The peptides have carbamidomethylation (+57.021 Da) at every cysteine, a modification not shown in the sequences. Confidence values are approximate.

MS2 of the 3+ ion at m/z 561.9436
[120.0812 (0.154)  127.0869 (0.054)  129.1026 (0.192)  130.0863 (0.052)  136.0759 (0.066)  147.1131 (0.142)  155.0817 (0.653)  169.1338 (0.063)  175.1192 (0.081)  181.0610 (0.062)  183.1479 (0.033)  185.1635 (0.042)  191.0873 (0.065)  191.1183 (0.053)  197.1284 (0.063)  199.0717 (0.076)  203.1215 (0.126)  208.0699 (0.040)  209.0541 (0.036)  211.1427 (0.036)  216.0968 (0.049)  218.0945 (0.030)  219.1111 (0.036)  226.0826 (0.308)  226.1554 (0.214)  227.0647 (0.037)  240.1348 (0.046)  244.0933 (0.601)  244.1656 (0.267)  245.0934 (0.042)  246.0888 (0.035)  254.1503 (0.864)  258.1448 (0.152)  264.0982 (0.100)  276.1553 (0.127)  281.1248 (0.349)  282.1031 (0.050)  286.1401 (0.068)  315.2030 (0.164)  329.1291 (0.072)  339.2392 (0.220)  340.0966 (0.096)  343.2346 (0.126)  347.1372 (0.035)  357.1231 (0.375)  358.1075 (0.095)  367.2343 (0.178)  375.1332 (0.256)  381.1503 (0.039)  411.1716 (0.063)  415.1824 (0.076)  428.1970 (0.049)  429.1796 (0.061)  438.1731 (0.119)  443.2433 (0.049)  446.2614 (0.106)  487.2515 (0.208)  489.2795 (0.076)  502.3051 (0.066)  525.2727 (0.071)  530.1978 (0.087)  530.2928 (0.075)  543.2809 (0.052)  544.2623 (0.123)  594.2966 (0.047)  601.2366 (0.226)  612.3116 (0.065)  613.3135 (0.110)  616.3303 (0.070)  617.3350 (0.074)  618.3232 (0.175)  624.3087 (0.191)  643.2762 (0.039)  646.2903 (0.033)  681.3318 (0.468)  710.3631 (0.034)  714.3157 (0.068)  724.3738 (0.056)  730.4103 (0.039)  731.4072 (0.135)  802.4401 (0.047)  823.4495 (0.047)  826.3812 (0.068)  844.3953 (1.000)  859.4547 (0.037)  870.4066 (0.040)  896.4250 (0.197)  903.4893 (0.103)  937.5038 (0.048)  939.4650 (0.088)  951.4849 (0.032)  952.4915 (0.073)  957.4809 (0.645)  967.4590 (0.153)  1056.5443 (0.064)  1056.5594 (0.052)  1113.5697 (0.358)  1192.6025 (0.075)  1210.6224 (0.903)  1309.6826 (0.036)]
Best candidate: ENMVPGVIYGHGDAPK
Confidence in the match: 99%
Mods: none; Formula: C74H114N20O23S; Calculated mass: 1682.8086 Da; Precursor mass error: +0.2 ppm; Explained intensity: 63%; Protein match: Large ribosomal subunit protein bL25 (rplY, A0ABY3Z4S0); Location: 25-40; Species: Streptomyces rimosus; Observed mass: 1682.809 Da
Assignments: 127.0869: internal-PG-CO; 129.1026: y1-H2O; 130.0863: y1-NH3; 136.0759: Y immonium; 147.1131: y1; 155.0817: internal-PG; 169.1338: internal-VP-CO; 197.1284: internal-VP; 216.0968: a2; 218.0945: internal-NM-CO; 226.0826: b2-H2O; 226.1554: y2-H2O; 227.0647: b2-NH3; 244.0933: b2; 244.1656: y2; 246.0888: internal-NM; 254.1503: internal-VPG; 315.2030: y3; 347.1372: a3; 357.1231: b3-H2O; 358.1075: b3-NH3; 367.2343: internal-PGVI; 375.1332: b3; 381.1503: internal-HGDA; 487.2515: y5; 624.3087: y6; 681.3318: y7; 826.3812: y8-H2O; 844.3953: y8; 939.4650: y9-H2O; 957.4809: y9; 1056.5443: y10; 1113.5697: y11; 1192.6025: y12-H2O; 1210.6224: y12; 1309.6826: y13

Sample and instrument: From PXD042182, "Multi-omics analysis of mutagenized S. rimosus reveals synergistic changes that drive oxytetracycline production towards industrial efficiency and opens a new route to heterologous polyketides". The material is from Streptomyces rimosus subsp. rimosus. The sample: material: cells. Peptides were generated by digestion with trypsin. Instrument used: Q Exactive HF. Fragment m/z values are singly charged equivalents where a charge could be assigned, and as recorded otherwise.